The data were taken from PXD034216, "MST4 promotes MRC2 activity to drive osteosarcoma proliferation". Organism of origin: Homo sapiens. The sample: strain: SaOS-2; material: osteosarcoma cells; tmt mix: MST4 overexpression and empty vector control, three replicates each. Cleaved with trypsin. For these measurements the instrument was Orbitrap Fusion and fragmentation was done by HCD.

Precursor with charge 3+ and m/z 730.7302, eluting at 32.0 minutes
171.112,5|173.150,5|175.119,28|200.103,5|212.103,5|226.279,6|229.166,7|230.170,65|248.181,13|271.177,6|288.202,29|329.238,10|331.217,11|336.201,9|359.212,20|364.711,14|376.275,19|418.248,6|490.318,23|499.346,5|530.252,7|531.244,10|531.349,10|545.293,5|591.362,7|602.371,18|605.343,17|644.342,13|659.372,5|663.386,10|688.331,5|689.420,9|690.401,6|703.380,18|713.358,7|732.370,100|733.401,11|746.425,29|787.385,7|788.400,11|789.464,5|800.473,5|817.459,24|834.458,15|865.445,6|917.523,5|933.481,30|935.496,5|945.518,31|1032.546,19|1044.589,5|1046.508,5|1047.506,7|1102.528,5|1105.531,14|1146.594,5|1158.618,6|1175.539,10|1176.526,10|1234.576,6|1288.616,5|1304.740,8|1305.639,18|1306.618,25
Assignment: [TMT6plex]-TSLASGAQVNPTTQDNK[TMT6plex] (almost certain, 99%)
Modifications: a TMT 6/10/11-plex tag on the N-terminus and a TMT 6/10/11-plex tag on K17
Formula: C86[13C]8H158N24[15N]2O33
Monoisotopic mass: 2189.1694 Da
Organism: Homo sapiens
Measured neutral mass: 2189.169 Da
Order not fixed by the main ion series: L3-A4, S5-G6
Assignments:
- intact tag, 230.170
- b1, 331.217
- y1, 376.275
- b2, 418.248
- y2, 490.318
- b4, 602.371
- y3, 605.343
- y4, 733.401
- b6, 746.425
- a7, 789.464
- b7, 817.459
- a8, 917.523
- y6, 935.496
- b8, 945.518
- y7, 1032.546
- b9, 1044.589
- y8, 1146.594
- b10, 1158.618